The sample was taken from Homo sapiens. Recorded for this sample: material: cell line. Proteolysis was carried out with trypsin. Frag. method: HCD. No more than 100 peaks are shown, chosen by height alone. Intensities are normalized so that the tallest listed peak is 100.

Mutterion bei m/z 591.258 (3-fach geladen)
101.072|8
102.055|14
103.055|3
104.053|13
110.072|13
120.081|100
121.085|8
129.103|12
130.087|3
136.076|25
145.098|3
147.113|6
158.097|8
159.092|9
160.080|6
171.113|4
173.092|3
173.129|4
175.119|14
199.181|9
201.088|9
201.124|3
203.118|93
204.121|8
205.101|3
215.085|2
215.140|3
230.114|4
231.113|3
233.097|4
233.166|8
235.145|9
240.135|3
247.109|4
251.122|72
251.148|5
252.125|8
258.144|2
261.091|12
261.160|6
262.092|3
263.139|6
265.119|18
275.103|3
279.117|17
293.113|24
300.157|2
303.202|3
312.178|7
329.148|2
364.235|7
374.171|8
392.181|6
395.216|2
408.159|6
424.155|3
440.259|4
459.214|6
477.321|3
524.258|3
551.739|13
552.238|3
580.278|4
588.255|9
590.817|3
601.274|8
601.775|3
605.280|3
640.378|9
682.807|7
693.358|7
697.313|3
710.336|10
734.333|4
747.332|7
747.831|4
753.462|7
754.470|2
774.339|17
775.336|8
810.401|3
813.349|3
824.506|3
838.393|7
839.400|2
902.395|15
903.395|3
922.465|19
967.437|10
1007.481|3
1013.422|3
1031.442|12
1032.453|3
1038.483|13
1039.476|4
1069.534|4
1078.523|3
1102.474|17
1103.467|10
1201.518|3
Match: FMEYVAEQWEM(ox)HR (99%)
Formula: C79H110N20O23S2 | Protein: Protein regulator of cytokinesis 1 (PRC1, O43663) | Observed mass: 1770.752 Da
Fragment assignments:
| m/z | ion |
|---|---|
| 120.081 | imm. F |
| 251.122 | a2+ |
| 136.076 | imm. Y |
| 293.113 | EY internal |
| 265.119 | EY-CO internal |
| 279.117 | b2+ |
| 1102.474 | y8+ |
| 774.339 | y5+ |
| 902.395 | y6+ |
| 102.055 | imm. E |
| 175.119 | y1+ |
| 104.053 | imm. M |
| 110.072 | imm. H |
| 1038.483 | y8-CH4SO+ |
| 551.739 | y8++ |
| 1031.442 | y7+ |
| 261.091 | ME internal |
| 710.336 | y5-CH4SO+ |
| 967.437 | y7-CH4SO+ |
| 159.092 | imm. W |
| 588.255 | y4+ |
| 235.145 | YV-CO internal |
| 201.088 | AE internal |
| 101.072 | imm. Q |
| 252.125 | a2+ 13C |
| 374.171 | EYV-H2O internal |
| 121.085 | imm. F 13C |
| 601.274 | y9++ |
| 775.336 | y5+ 13C |
| 312.178 | y2+ |
| 838.393 | y6-CH4SO+ |
| 682.807 | y10++ |
| 747.332 | y11++ |
| 459.214 | y3+ |
| 263.139 | YV internal |
| 392.181 | EYV internal |
| 408.159 | b3+ |
| 171.113 | VA internal |
| 233.097 | ME-CO internal |
| 230.114 | y3++ |
| 747.831 | y11++ 13C |
| 903.395 | y6+ 13C |
| 424.155 | MEY internal |
| 524.258 | y4-CH4SO+ |
| 1032.453 | y7+ 13C |
| 552.238 | y8++ 13C |
| 1013.422 | y7-H2O+ |
| 173.092 | AE-CO internal |
| 275.103 | EY-H2O internal |
| 601.775 | y9++ 13C |
| 262.092 | ME internal 13C |
| 300.157 | VAE internal |
| 395.216 | y3-CH4SO+ |
| 329.148 | AEQ internal |
| 839.400 | y6-CH4SO+ 13C |